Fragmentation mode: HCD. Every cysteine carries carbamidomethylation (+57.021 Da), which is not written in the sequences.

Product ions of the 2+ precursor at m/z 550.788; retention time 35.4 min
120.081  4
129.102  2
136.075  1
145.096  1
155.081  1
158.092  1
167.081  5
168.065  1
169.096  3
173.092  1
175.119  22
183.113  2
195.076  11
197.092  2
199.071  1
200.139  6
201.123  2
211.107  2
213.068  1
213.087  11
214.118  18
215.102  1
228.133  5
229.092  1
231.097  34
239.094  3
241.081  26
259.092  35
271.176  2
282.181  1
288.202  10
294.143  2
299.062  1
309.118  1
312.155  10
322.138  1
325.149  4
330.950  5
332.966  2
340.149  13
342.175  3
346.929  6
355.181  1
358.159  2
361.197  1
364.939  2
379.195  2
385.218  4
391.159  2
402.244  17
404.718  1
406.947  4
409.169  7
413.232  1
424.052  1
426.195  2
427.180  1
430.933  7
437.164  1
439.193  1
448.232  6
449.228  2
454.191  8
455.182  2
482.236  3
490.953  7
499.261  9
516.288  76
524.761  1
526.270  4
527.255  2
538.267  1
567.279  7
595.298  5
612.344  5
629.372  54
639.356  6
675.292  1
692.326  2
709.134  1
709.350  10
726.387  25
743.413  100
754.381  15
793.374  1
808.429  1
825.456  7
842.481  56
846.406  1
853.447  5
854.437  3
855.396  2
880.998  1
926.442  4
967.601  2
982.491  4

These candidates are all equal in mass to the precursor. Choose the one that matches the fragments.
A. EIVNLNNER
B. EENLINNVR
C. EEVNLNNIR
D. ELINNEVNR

Select C (EEVNLNNIR). In terms of matched b and y ions, the counts are 2 for A, 4 for B, 9 for C and 2 for D.

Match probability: 0.99
Peak annotations: 743.413 (y6) | 516.288 (y4) | 842.481 (y7) | 629.372 (y5) | 259.092 (b2) | 231.097 (a2) | 241.081 (b2-H2O) | 726.387 (y6-NH3) | 175.119 (y1) | 214.118 (VN internal) | 402.244 (y3) | 340.149 (b3-H2O) | 288.202 (y2) | 499.261 (y4-NH3) | 454.191 (b4-H2O) | 825.456 (y7-NH3) | 567.279 (b5-H2O) | 200.139 (NL-CO internal) | 612.344 (y5-NH3) | 228.133 (NL internal) | 385.218 (y3-NH3) | 342.175 (NLN internal) | 358.159 (b3) | 271.176 (y2-NH3) | 158.092 (y1-NH3) | 413.232 (y7-NH3++) | 229.092 (NN internal)